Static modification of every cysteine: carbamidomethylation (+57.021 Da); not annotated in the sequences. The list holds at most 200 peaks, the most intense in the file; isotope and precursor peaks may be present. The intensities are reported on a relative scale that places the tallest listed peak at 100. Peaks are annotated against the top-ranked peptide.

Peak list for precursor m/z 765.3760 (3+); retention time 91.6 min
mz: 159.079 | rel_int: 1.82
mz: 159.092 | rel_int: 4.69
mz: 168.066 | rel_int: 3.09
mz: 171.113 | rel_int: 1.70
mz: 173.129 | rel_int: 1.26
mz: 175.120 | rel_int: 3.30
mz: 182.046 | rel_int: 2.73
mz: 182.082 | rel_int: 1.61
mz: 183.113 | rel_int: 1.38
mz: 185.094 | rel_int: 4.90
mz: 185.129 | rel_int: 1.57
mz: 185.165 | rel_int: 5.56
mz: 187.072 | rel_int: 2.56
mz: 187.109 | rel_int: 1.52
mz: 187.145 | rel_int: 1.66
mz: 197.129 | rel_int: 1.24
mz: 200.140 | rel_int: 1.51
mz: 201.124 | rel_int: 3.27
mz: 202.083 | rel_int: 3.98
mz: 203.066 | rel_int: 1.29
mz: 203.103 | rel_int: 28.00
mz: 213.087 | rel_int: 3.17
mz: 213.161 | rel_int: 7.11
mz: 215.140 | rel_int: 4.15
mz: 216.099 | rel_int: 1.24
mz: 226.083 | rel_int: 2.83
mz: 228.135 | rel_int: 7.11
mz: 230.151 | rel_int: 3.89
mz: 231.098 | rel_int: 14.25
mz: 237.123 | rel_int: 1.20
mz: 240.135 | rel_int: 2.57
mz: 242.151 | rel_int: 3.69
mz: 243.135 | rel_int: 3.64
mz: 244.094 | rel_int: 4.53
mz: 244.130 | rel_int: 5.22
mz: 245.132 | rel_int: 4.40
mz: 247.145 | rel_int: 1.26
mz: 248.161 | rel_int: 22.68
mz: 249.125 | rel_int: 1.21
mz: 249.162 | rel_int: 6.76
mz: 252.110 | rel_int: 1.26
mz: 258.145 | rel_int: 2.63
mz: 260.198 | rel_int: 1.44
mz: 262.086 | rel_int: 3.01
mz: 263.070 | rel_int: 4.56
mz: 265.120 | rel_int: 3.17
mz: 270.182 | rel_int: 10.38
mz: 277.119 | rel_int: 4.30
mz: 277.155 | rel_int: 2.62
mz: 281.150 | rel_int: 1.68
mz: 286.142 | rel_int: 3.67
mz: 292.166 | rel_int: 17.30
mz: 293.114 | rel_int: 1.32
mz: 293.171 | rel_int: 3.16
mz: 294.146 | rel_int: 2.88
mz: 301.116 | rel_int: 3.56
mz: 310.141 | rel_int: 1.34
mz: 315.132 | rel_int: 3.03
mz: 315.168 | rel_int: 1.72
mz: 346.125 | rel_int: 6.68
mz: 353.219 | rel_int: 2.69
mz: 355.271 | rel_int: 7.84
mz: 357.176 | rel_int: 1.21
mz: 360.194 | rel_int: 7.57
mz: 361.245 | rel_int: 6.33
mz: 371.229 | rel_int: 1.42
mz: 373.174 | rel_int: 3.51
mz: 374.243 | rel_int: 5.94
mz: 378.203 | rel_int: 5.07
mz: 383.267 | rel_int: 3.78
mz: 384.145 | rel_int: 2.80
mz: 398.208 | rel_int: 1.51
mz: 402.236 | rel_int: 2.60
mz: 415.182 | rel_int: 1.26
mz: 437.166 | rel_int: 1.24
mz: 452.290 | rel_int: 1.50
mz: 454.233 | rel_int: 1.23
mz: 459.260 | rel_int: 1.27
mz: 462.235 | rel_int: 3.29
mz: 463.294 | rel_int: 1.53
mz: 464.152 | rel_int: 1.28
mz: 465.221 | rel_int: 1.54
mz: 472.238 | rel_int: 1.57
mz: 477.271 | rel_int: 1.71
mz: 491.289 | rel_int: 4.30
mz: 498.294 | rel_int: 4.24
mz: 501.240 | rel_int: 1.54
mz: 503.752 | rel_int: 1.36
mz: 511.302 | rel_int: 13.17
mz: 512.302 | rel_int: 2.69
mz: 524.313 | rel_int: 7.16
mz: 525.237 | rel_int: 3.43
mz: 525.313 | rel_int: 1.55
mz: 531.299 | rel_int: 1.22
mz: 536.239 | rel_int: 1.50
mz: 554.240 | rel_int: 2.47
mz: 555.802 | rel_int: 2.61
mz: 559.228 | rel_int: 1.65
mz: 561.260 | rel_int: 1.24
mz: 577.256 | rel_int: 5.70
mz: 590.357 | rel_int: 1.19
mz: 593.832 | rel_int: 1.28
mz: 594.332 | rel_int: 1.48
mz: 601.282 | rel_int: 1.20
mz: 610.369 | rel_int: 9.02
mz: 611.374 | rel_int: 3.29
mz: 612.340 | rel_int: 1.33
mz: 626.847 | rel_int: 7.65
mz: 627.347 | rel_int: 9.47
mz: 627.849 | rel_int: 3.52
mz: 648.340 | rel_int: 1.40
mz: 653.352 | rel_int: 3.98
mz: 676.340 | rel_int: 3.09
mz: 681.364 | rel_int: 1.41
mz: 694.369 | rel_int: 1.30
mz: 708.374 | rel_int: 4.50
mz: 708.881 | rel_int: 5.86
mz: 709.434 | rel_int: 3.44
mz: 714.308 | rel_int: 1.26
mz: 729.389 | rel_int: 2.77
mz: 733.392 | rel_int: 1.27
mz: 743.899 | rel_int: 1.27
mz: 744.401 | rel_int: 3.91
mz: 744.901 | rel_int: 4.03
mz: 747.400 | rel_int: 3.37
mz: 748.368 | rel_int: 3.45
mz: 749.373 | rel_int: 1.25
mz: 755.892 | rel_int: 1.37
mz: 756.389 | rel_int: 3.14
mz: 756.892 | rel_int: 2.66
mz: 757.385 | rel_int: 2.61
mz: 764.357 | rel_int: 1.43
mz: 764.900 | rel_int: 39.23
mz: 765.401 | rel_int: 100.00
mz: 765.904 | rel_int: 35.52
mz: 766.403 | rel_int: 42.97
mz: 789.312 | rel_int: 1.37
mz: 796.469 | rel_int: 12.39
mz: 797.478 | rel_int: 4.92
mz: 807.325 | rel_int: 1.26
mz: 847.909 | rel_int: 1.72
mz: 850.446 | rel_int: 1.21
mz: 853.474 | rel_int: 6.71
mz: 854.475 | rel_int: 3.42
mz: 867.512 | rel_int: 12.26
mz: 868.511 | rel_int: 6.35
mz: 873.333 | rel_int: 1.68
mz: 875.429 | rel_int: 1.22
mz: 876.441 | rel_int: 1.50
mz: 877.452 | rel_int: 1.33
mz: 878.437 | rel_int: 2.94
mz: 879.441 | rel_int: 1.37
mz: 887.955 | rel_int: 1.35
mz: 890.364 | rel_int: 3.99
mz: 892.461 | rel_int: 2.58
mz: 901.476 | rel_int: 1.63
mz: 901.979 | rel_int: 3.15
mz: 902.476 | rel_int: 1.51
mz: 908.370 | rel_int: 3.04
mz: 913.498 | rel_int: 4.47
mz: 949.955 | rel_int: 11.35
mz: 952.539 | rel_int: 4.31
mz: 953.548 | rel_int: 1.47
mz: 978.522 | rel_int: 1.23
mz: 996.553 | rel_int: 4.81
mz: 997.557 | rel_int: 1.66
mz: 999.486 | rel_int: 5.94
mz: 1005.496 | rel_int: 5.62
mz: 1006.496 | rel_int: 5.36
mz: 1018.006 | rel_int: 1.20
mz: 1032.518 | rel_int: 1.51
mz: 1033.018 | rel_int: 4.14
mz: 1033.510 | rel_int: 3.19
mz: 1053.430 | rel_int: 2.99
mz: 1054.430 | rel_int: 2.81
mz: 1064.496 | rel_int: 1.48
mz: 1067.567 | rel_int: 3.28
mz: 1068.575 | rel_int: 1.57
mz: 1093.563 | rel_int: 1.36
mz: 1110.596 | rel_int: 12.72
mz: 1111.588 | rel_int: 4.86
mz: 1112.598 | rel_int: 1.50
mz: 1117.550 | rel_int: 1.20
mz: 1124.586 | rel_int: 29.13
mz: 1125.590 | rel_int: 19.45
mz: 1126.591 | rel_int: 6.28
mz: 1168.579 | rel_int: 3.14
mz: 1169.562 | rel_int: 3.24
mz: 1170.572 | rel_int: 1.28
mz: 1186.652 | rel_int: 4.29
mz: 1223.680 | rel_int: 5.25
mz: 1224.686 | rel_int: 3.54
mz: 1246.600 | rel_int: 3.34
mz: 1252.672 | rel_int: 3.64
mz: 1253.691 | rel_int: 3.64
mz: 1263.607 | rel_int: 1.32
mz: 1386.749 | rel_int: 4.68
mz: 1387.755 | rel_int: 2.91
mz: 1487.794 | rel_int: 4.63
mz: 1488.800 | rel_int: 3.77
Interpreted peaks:
- y2, 260.198
- y3, 374.243
- y4, 511.302
- y5, 610.369
- y6, 709.434
- y7, 796.469
- y8, 867.512
- y9, 996.553
- y10, 1110.596
- y10(2+), 555.802
- y11, 1223.680
- y11(2+), 612.340
- y12, 1386.749
- y13, 1487.794
- y13(2+), 744.401
- y16(2+), 901.476
- y18(2+), 1032.518
- b2, 231.098
- b3, 346.125
- b7, 807.325
- b8, 908.370
- y10-NH3, 1093.563
- b2-H2O, 213.087
- b7-H2O, 789.312
- b8-H2O, 890.364
- b9-H2O, 1053.430
- a2, 203.103
- int(ASV-H2O), 240.135
- int(ASV), 258.145
- int(NEA), 315.132
- int(SNL), 315.168
- int(LNE), 357.176
- int(LTY-H2O), 360.194
- int(LTY), 378.203
- int(LTYL), 491.289
- y4 13C, 512.302
- y5 13C, 611.374
- y13(2+) 13C, 744.901
- y7 13C, 797.478
- y8 13C, 868.511
- y16(2+) 13C, 901.979
- y16(2+) 13C2, 902.476
- y9 13C, 997.557
- b9-H2O 13C, 1054.430
- y11 13C, 1224.686
- y12 13C, 1387.755
- y13 13C, 1488.800
Candidates, best first:
1) TEDM(+15.99)SNLTYLNEASVVHNLK (secure)
Modified residues: oxidation on M4
Calculated mass: 2293.0896 Da
Precursor mass error: +7.2 ppm
Share of listed intensity explained: 24%
Order taken from the database: T1-E2, S5-L7, L19-K20

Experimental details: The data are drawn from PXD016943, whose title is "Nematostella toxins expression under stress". The origin of the sample is Nematostella vectensis. Conditions of this sample: material: whole polyps (3 females pooled); strain: North Carolina population; treatment: control (20 °C, normal conditions). Proteins were subjected to digestion with trypsin. The spectra come from Q Exactive, and fragmentation was by HCD.